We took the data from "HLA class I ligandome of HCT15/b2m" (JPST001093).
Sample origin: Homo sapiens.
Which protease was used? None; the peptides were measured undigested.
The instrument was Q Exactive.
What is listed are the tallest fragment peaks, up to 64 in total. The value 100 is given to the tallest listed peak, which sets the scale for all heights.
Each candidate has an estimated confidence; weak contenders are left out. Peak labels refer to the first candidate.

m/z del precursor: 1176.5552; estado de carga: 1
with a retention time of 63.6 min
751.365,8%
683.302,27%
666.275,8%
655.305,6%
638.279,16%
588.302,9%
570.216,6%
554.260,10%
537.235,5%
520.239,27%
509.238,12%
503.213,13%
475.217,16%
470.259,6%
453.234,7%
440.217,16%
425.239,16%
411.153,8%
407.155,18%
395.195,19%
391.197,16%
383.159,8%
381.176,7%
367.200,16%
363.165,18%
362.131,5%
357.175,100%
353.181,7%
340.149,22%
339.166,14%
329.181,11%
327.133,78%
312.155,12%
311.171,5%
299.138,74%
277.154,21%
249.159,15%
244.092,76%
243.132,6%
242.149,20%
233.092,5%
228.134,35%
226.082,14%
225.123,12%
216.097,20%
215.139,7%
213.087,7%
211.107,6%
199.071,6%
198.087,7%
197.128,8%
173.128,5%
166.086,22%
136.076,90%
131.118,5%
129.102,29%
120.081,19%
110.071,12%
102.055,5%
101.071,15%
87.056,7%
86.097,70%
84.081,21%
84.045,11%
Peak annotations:
84.045,immonium E-H2O
86.097,immonium L/I
87.056,immonium N
101.071,immonium Q
102.055,immonium E
120.081,immonium F
136.076,immonium Y
166.086,y1
299.138,a2
311.171,IQS-H2O internal
327.133,b2
329.181,IQS internal
339.166,LNE-H2O internal
357.175,LNE internal
363.165,y3-H2O
381.176,y3
391.197,YLN internal
440.217,b3
470.259,LNEI internal
520.239,YLNE internal
537.235,b4-NH3
554.260,b4
655.305,a5
666.275,b5-NH3
683.302,b5
Potential peptides:
#1 YYLNEIQSF	99%
Modified residues: none
Elemental formula: C56H77N11O17
Calculated monoisotopic mass: 1175.5499 Da
Bond coverage: 6 of 8
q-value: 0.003
Protein: Speriolin-like protein (SPATC1L, Q9H0A9)
Residues: 178-186
Order taken from the database: Q7-S8